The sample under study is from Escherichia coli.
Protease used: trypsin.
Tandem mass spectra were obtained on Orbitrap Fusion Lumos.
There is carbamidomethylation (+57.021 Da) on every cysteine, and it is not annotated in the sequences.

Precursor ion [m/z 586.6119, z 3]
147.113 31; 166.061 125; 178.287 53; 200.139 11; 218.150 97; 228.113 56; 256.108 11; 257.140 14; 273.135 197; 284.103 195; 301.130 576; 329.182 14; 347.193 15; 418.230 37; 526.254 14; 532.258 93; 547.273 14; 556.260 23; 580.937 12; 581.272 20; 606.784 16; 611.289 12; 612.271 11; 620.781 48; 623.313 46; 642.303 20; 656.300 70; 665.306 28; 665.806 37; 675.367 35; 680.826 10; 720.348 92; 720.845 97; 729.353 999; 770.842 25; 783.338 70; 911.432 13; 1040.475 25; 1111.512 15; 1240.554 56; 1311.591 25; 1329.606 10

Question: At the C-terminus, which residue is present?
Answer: Lysine, written K.

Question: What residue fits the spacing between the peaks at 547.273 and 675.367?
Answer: With a residue mass of 128.095, lysine (K) matches the gap of 128.094.

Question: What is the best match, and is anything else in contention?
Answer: YHPDRNQGDKEAEAK, probability 99%

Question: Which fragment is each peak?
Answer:
  147.113 y(1)
  218.150 y(2)
  347.193 y(3)
  418.230 y(4)
  547.273 y(5)
  675.367 y(6)
  623.313 y(11)^2
  680.826 y(12)^2
  729.353 y(13)^2
  532.258 y(14)^3
  301.130 b(2)
  770.842 b(13)^2
  200.139 y(2)-H2O
  329.182 y(3)-H2O
  720.348 y(13)-H2O^2
  720.845 y(13)-NH3^2
  273.135 a(2)
  580.937 parent-NH3^3
  611.289 internal PDRNQ
  581.272 parent-NH3^3 M+1